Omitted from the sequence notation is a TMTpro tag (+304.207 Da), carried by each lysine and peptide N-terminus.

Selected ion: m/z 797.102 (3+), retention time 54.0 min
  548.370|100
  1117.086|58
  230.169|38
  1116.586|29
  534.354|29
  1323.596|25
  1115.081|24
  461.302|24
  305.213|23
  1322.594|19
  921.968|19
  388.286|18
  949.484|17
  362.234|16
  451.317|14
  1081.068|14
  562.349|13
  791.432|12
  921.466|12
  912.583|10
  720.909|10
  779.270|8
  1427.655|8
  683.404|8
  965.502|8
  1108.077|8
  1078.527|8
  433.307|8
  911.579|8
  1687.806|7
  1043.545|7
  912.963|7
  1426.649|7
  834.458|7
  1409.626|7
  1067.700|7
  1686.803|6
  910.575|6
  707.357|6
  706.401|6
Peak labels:
mz,ion
451.317,y1 +K
548.370,y2 +P
1067.700,y4 +SK
534.354,y4^2+
720.909,y7^2+ +EED
362.234,b1 +G
461.302,b2 +V
562.349,b3 +T
706.401,b5 +GS
834.458,b6 +Q
949.484,b7 +D
1078.527,b8 +E
1322.594,b10 +ED
1409.626,b11 +S
921.466,b12^2+ +K
433.307,a2
791.432,parent-17^3+
305.213,tag ion
921.968,b12^2+ iso1
1323.596,b10 iso1
Suggested sequence: GVTGSQDEEDSKPK, 0.99
Mods: only the fixed ones
Calculated mass: 2388.2954 Da
Bond coverage: 11 of 13
Observed mass: 2388.284 Da
Cleavage: one end was not made by the enzyme

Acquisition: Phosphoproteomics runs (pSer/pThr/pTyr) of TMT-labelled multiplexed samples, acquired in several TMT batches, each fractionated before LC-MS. Recorded for this sample: fraction: 5. The proteins were cleaved with trypsin. Fragmentation type: HCD.